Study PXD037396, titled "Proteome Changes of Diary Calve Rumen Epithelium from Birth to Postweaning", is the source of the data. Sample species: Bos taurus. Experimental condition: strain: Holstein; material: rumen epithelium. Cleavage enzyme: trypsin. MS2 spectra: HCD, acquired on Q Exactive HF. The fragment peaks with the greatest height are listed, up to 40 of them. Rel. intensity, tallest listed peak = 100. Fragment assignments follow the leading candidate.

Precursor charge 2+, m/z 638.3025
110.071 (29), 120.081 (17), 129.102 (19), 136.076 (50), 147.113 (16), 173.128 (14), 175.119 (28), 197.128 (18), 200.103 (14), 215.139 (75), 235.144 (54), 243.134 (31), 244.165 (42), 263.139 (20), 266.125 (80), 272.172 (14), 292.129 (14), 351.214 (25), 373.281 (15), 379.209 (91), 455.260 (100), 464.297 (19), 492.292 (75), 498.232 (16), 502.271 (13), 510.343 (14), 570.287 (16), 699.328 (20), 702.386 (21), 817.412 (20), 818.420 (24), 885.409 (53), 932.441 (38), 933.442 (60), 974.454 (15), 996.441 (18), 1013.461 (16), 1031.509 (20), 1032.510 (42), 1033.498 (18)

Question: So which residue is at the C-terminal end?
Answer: K = lysine.

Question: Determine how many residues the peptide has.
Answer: 10 amino acid residues.

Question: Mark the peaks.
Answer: y_1 +K 147.113; y_2 +P 244.165; y_4 +PN 455.260; y_5 +D 570.287; y_6 +E 699.328; y_7 +W 885.409; y_8 +Q 1013.461; b_2 +VY 263.139; y_1-H2O 129.102; y_8-NH3 996.441; y_8-H2O(2+) 498.232; a_2 235.144; imm. Y 136.076

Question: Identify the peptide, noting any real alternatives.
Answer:
#1 VYQWEDPNPK 99%
Further peaks fit a co-eluting peptide: ELVDDSINNVR/2 at m/z 637.32, with y_1 175.119; b_2 243.134; y_4 502.271; y_6 702.386; y_7 817.412; y_8 932.441; y_9 1031.509